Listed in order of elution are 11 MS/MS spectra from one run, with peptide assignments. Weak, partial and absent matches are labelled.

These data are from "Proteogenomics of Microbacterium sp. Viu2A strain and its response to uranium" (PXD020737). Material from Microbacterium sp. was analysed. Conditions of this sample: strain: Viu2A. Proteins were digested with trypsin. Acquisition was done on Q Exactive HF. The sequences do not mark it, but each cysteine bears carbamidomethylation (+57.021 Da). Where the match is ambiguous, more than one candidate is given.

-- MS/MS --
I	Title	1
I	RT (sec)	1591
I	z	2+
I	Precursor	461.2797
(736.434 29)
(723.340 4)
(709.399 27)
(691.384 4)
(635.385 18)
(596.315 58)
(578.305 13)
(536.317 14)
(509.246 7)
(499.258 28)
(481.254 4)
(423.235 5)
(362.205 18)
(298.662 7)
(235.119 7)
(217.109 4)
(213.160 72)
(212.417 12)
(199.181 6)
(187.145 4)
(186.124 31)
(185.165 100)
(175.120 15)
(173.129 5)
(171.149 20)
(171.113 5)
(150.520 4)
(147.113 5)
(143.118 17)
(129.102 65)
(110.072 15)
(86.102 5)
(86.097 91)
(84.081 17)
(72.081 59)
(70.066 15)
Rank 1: GKTVIFTR
Confidence in the match: 85%
Matched intensity: 37%; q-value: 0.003
Annotation:
ion	m/z
y(1)	175.120
y(3)	423.235
y(4)	536.317
y(5)	635.385
y(6)	736.434
b(2)	186.124
int(IFT)	362.205
V immonium	72.081
K-NH3 immonium	84.081
L/I immonium	86.097

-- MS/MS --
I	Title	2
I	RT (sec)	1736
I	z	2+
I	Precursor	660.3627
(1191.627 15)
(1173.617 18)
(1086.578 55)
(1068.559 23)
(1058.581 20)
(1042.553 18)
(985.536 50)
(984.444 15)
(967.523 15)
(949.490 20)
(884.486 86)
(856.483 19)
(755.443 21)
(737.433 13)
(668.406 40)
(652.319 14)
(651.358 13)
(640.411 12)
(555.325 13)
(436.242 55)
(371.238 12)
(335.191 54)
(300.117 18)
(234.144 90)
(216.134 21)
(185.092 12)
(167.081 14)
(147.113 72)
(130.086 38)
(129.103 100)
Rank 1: unknown

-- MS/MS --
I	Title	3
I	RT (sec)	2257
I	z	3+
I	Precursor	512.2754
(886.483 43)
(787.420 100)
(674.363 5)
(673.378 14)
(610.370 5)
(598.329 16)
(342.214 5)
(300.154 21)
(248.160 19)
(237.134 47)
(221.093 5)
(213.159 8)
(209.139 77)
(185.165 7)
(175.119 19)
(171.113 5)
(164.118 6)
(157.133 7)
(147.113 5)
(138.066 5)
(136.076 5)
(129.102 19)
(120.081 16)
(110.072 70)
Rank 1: none found

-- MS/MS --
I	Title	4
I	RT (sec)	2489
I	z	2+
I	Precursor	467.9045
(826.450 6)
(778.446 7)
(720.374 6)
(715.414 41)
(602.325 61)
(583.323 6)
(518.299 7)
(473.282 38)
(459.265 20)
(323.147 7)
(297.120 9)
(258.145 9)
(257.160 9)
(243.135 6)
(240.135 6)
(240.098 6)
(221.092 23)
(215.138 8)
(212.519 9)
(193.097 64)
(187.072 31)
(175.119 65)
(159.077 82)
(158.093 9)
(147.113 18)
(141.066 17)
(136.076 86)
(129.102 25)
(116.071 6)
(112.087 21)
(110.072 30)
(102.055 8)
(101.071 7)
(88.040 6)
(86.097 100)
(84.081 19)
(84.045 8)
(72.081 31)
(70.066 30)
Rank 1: no confident match

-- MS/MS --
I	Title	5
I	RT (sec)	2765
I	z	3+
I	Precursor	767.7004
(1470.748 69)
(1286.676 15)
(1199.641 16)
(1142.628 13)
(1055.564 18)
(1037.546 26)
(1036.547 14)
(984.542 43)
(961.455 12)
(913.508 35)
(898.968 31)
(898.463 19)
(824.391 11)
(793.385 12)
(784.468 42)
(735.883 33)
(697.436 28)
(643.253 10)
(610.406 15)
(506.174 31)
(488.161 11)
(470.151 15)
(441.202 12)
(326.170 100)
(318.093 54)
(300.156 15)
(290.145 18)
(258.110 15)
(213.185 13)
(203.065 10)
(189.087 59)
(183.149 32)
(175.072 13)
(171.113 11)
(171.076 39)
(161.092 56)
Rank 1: unassigned

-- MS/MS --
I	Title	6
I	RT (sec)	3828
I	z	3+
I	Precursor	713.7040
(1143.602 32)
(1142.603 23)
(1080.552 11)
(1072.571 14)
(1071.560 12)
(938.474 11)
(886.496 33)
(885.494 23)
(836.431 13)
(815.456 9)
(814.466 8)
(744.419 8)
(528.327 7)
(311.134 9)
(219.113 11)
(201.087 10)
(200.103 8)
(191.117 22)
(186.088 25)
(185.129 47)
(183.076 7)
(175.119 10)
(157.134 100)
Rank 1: unidentified

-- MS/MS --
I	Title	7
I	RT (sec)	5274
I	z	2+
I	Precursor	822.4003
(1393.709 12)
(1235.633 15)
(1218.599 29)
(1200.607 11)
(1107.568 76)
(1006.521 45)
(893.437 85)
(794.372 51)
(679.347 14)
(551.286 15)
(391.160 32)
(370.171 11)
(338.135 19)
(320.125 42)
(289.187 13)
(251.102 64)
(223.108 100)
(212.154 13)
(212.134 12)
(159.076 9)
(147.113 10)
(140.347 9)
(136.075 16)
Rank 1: not identified

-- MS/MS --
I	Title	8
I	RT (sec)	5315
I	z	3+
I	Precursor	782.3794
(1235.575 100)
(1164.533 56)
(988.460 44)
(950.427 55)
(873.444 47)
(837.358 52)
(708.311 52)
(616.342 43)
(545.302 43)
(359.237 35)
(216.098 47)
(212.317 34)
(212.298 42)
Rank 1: VSFGAQGEPAATAGLDDAAAADLAR
Confidence in the match: 60%
Annotation:
ion	m/z
y(3)	359.237
y(5)	545.302
y(6)	616.342
y(9)	873.444
y(10)	988.460

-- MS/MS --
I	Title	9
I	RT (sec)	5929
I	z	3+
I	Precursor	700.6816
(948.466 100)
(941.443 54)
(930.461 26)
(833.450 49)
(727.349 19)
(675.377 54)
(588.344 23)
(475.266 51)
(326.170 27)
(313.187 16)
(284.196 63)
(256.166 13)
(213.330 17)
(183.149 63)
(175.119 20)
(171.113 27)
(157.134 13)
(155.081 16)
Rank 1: no confident match
Several fragments fit a peptide of similar m/z: GPLCDIAVDPIDGTSLTAAGR (3+, m/z 700.35): b(2) 155.081, y(1) 175.119, y(5) 475.266, y(6) 588.344, y(7) 675.377, b(7) 727.349, y(9) 833.450, b(9) 941.443

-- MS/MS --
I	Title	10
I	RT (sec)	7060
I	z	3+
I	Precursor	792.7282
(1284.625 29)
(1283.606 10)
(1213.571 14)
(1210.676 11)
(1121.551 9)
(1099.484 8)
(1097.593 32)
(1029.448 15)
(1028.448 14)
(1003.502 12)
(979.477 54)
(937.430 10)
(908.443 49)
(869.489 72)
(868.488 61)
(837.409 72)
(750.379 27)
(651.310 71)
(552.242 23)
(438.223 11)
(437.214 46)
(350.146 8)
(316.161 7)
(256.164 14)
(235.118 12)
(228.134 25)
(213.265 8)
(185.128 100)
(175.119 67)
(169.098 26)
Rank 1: unknown
Several fragments fit a peptide of similar m/z: ALAPAFPHDAEYLAASVVDFDR (3+, m/z 792.39): y(1) 175.119, b(2) 185.128, b(3) 256.164, y(3) 437.214, y(4) 552.242, y(5) 651.310, y(6) 750.379, y(7) 837.409, y(8) 908.443, b(12) 1283.606

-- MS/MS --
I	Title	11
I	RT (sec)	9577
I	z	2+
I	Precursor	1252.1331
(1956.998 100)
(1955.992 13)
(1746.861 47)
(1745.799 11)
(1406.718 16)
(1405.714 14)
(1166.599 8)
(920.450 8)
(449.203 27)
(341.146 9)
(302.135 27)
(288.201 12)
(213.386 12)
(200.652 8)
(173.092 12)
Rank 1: TAEFVPLPENPAAFVSGMLEDLR
Confidence in the match: 90%
Matched intensity: 45%; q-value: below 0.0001; Protein: Succinate dehydrogenase flavoprotein subunit (sdhA, A0A4Y4B7Z2)
Annotation:
ion	m/z
y(2)	288.201
y(8)	920.450
y(10)	1166.599
y(13)	1405.714
y(18)	1955.992
b(2)	173.092
b(3)	302.135
b(4)	449.203
int(PEN)	341.146
y(13) M+1	1406.718